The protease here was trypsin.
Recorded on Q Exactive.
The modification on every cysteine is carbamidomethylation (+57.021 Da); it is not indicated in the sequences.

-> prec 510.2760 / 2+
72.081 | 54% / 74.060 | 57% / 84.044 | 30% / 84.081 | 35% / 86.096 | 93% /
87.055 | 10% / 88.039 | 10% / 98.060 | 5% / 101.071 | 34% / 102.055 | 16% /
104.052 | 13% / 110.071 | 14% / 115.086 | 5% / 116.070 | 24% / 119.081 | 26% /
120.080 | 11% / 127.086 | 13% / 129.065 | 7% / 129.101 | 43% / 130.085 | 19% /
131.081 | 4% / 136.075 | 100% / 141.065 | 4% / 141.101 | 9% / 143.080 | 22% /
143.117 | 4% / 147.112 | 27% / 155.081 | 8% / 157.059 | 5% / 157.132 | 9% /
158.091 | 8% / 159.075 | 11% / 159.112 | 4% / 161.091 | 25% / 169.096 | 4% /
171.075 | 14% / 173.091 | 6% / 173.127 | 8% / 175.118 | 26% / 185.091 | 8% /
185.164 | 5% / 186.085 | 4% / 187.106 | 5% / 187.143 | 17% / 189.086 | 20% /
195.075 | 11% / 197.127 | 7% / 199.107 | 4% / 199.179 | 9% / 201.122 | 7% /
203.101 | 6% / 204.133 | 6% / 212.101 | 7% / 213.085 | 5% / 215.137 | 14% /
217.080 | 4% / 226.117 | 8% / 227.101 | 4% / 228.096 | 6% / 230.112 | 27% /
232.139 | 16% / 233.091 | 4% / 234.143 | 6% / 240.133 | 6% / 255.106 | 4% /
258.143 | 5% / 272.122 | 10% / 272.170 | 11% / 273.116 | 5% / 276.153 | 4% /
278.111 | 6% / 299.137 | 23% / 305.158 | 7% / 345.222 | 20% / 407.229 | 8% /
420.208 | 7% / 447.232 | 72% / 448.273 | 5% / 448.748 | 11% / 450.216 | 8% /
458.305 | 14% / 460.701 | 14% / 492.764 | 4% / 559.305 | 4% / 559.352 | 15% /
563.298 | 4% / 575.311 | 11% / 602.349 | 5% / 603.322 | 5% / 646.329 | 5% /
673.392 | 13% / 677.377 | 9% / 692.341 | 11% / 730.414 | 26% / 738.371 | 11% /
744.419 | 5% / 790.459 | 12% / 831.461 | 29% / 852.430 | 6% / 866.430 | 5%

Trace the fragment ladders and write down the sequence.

Taking the precursor at m/z 510.2760 with its charge of 2+, we get a neutral mass of 1018.537 Da.

Series: y; read from: C-terminus; start: water plus a proton (19.018):
y1 175.118: +156.100 = R
y2 232.139: +57.021 = G
y3 345.222: +113.083 = L/I
y4 458.305: +113.083 = L/I
y5 559.352: +101.047 = T
y6 673.392: +114.040 = N
y7 730.414: +57.022 = G
y8 831.461: +101.047 = T
From the final y ion to the whole peptide (MH+): 188.08 = perhaps S + T (order unknown)

Together the steps give {188.08}TGNTLLGR, with each open stretch written as its mass. L = Leu or Ile.

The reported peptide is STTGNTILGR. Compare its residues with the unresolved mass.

188.08: ST, 188.080 by calculation
Whole peptide: calculated 1018.541 Da, measured 1018.537.

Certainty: very strong
Peak labels: 74.060 -> imm T | 86.096 -> imm L/I | 87.055 -> imm N | 158.091 -> y1-NH3 | 161.091 -> a2 | 171.075 -> b2-H2O | 175.118 -> y1 | 189.086 -> b2 | 232.139 -> y2 | 255.106 -> int. TGN-H2O | 272.122 -> b3-H2O | 273.116 -> int. TGN | 345.222 -> y3 | 407.229 -> y8-H2O(2+) | 458.305 -> y4 | 559.352 -> y5 | 673.392 -> y6 | 730.414 -> y7 | 831.461 -> y8